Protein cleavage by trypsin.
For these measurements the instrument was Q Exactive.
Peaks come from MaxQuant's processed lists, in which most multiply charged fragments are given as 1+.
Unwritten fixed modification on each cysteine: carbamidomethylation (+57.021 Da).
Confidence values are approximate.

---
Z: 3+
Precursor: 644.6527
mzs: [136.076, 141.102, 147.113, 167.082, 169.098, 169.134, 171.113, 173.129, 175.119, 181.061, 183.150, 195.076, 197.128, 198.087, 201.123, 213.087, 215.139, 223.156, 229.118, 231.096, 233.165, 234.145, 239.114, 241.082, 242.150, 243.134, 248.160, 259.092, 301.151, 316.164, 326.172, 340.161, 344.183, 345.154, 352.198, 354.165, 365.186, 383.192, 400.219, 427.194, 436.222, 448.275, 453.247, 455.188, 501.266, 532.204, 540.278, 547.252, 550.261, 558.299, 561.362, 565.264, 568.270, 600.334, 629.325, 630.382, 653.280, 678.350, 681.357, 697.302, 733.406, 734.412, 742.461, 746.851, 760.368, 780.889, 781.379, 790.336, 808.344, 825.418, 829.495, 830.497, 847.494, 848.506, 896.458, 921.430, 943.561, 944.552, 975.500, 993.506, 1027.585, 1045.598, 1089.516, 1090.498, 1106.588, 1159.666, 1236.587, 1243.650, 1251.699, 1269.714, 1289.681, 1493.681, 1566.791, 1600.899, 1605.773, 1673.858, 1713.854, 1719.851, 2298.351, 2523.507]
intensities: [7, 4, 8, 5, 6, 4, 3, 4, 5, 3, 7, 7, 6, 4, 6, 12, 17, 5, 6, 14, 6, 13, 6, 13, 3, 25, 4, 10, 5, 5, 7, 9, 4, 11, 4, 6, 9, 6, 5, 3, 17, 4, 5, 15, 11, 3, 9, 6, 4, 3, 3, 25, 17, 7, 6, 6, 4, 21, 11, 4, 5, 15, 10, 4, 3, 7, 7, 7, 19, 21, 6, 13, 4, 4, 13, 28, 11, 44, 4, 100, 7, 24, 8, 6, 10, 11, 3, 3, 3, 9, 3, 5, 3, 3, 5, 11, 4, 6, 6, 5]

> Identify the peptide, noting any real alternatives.
EELDTTHIPAFLEAMSK
Assignment confidence: 99%
Alternative assignments: none close

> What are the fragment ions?
internal PA-CO (141.102), y1+ (147.113), internal PA (169.098), internal LD-CO (201.123), internal EL-CO (215.139), internal LD (229.118), a2+ (231.096), y2+ (234.145), internal TH (239.114), b2-H2O+ (241.082), internal EL (243.134), b2+ (259.092), internal PAF (316.164), internal TTH (340.161), a3+ (344.183), internal THI (352.198), b3-H2O+ (354.165), y3+ (365.186), y4+ (436.222), internal TTHI (453.247), internal DTTH (455.188), y5-H2O+ (547.252), y5+ (565.264), internal PAFLEA (629.325), y6+ (678.350), y14++ (780.889), b7-H2O+ (808.344), y7+ (825.418), y8+ (896.458), b8-H2O+ (921.430), y9-H2O+ (975.500), y9+ (993.506), b10-H2O+ (1089.516), y10+ (1106.588), b11-H2O+ (1236.587), y11+ (1243.650), y15+ (1673.858)

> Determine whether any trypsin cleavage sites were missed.
None.

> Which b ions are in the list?
b2.

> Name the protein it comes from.
Glutathione transferase (NEMVEDRAFT_v1g113255, A7SCI4), residues 124 to 140.

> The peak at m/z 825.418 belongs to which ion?
What appears at m/z 825.418 is y7+, namely the last 7 residues (FLEAMSK), charge 1+.